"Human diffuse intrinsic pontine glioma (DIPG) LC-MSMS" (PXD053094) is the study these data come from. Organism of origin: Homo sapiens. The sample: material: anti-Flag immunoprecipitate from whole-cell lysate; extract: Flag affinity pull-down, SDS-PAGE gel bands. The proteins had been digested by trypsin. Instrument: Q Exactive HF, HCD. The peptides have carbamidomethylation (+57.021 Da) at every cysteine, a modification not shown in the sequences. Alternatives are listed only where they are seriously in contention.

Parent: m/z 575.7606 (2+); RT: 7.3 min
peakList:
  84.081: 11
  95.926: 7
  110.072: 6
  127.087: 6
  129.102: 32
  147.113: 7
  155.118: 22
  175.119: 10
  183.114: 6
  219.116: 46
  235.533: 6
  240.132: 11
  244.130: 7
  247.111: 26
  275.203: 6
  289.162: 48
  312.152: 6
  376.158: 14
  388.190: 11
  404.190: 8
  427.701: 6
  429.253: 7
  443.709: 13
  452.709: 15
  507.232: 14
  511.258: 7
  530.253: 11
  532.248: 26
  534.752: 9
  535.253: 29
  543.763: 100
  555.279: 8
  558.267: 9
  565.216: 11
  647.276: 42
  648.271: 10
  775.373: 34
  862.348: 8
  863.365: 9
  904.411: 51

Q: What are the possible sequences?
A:
#1 M[Oxidation]VEKDQDGGR - 99%

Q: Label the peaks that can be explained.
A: imm. K-NH3 (84.081); y_1 (175.119); b_2-CH4SO (183.114); a_2 (219.116); int. KD (244.130); b_2 (247.111); y_3 (289.162); b_3 (376.158); y_7++ (388.190); y_4 (404.190); y_8-H2O++ (443.709); y_8++ (452.709); y_5 (532.248); prec-CH4SO++ (543.763); b_5-CH4SO (555.279); y_6 (647.276); y_7 (775.373); y_8 (904.411)

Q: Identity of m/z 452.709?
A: For m/z 452.709, the assignment is y_8++: the last 8 residues (EKDQDGGR), charge 2+.

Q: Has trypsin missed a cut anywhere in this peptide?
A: Missed cleavage count: 1; located after K4.

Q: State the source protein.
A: Small ribosomal subunit protein eS19 (RPS19, P39019), residues 112 to 121.